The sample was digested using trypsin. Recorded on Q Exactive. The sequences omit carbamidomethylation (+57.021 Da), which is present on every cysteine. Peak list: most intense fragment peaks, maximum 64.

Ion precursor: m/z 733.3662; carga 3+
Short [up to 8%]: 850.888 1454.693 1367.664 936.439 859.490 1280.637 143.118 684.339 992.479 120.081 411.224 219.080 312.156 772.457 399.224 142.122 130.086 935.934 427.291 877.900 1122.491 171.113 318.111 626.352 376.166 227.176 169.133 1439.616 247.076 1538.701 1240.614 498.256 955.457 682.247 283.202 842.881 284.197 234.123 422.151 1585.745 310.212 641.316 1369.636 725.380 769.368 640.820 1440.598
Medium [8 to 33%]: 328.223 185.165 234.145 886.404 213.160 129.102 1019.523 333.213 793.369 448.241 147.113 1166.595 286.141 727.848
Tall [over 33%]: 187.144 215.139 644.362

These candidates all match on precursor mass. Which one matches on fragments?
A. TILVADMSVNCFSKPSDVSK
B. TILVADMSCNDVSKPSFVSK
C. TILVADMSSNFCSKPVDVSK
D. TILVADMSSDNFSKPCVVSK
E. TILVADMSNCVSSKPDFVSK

C.

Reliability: confident
Assigned peaks:
  120.081 imm(F)
  129.102 y1-H2O+
  130.086 y1-NH3+
  143.118 int VA-CO
  147.113 y1+
  171.113 int VA
  185.165 int LV-CO
  187.144 a2+
  213.160 int LV
  215.139 b2+
  219.080 int MS
  227.176 int IL
  234.145 y2+
  247.076 int DM
  284.197 int LVA
  286.141 int VAD
  310.212 b3-H2O+
  312.156 int PVD
  318.111 int ADM
  328.223 b3+
  333.213 y3+
  376.166 int CSK
  399.224 int LVAD
  411.224 int PVDV
  422.151 int NFC
  427.291 b4+
  448.241 y4+
  498.256 int PVDVS
  626.352 y6-H2O+
  640.820 y11++
  641.316 y11++ isotope
  644.362 y6+
  684.339 y12++
  727.848 y13++
  772.457 y7+
  793.369 y14++
  850.888 y15++
  859.490 y8+
  886.404 y16++
  935.934 y17++
  936.439 y17++ isotope
  992.479 y18++
  1019.523 y9+
  1166.595 y10+
  1280.637 y11+
  1367.664 y12+
  1454.693 y13+
  1585.745 y14+